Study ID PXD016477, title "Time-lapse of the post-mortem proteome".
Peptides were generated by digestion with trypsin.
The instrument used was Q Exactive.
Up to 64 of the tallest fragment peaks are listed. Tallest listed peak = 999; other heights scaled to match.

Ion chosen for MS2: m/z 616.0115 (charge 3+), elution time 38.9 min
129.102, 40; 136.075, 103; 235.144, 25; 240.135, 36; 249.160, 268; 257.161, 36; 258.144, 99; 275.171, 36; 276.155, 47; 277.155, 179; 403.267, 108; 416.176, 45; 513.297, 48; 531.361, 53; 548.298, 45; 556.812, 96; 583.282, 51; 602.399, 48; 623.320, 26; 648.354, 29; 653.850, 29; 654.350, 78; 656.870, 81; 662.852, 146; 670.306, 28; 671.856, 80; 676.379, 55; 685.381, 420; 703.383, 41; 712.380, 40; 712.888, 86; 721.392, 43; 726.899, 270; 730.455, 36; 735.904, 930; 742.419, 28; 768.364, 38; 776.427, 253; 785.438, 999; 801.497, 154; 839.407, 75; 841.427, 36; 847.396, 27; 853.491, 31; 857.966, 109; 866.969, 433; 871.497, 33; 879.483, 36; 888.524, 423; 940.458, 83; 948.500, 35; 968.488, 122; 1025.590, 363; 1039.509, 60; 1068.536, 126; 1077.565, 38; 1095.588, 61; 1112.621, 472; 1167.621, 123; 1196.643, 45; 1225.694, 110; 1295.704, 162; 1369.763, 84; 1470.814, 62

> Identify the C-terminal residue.
Residue: lysine (K).

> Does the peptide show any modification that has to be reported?
No, none.

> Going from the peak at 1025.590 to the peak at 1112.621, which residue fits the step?
The gap amounts to 87.031; the matching residue is serine (S) at residue mass 87.032.

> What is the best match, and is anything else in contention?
{"IYVTGSLSHSAQAKKQK": "firm"}

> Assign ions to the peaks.
129.102 -> y1-H2O, 136.075 -> imm Y, 249.160 -> a2, 257.161 -> y2-H2O, 258.144 -> y2-NH3, 275.171 -> y2, 277.155 -> b2, 403.267 -> y3, 513.297 -> y9(2+), 531.361 -> y4, 548.298 -> y10-NH3(2+), 556.812 -> y10(2+), 602.399 -> y5, 648.354 -> y12-NH3(2+), 656.870 -> y12(2+), 676.379 -> y13-H2O(2+), 685.381 -> y13(2+), 726.899 -> y14-H2O(2+), 730.455 -> y6, 735.904 -> y14(2+), 776.427 -> y15-H2O(2+), 785.438 -> y15(2+), 801.497 -> y7, 857.966 -> y16-H2O(2+), 866.969 -> y16(2+), 871.497 -> y8-NH3, 888.524 -> y8, 1025.590 -> y9, 1095.588 -> y10-NH3, 1112.621 -> y10, 1225.694 -> y11, 1295.704 -> y12-NH3, 1369.763 -> y13, 1470.814 -> y14